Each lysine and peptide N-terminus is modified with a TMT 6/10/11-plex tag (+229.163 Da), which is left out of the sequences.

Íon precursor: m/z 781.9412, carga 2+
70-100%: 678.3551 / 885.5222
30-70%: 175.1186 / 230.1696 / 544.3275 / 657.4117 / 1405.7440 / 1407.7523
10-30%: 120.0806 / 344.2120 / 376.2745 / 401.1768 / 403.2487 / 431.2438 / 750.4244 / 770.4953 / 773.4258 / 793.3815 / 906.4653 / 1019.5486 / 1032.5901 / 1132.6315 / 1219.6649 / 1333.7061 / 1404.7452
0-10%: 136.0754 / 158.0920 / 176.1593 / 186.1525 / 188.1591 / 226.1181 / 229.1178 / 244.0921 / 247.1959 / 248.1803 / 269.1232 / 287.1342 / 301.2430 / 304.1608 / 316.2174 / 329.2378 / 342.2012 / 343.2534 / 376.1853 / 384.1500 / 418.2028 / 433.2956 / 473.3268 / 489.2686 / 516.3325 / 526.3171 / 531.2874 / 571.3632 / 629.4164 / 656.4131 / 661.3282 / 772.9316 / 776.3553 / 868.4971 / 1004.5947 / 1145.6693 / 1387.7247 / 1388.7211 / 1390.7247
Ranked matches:
1. NSLLLDFINER (99%)
Calculated monoisotopic mass: 1561.8667 Da
Backbone bonds with an ion: 10 of 10
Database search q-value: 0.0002
Protein's organism: Drosophila melanogaster
Measured neutral mass: 1561.868 Da
Ion assignments:
| m/z | ion |
|---|---|
| 175.1186 | y1 |
| 304.1608 | y2 |
| 418.2028 | y3 |
| 531.2874 | y4 |
| 678.3551 | y5 |
| 793.3815 | y6 |
| 906.4653 | y7 |
| 1019.5486 | y8 |
| 1132.6315 | y9 |
| 1219.6649 | y10 |
| 344.2120 | b1 |
| 431.2438 | b2 |
| 544.3275 | b3 |
| 657.4117 | b4 |
| 770.4953 | b5 |
| 885.5222 | b6 |
| 1032.5901 | b7 |
| 1145.6693 | b8 |
| 158.0920 | y1-NH3 |
| 287.1342 | y2-NH3 |
| 401.1768 | y3-NH3 |
| 661.3282 | y5-NH3 |
| 776.3553 | y6-NH3 |
| 526.3171 | b3-H2O |
| 868.4971 | b6-NH3 |
| 316.2174 | a1 |
| 403.2487 | a2 |
| 516.3325 | a3 |
| 629.4164 | a4 |
| 1004.5947 | a7 |
| 772.9316 | precursor-H2O^2 |
| 773.4258 | precursor-NH3^2 |
| 229.1178 | internal-LD |
| 244.0921 | internal-NE |
| 342.2012 | internal-LLD |
| 376.1853 | internal-LDF |
| 489.2686 | internal-LLDF |
| 120.0806 | Imm-F |
| 230.1696 | cleaved tag |

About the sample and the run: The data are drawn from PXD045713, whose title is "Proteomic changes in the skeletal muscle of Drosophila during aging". Species sampled: Drosophila melanogaster. Sample conditions: run type: fraction series; strain: w1118; material: thorax (skeletal muscle), male; mixed conditions: age 1 week and 8 weeks; fraction: 2. Proteolytic enzyme: trypsin. Instrument = Orbitrap Fusion; fragmentation = HCD.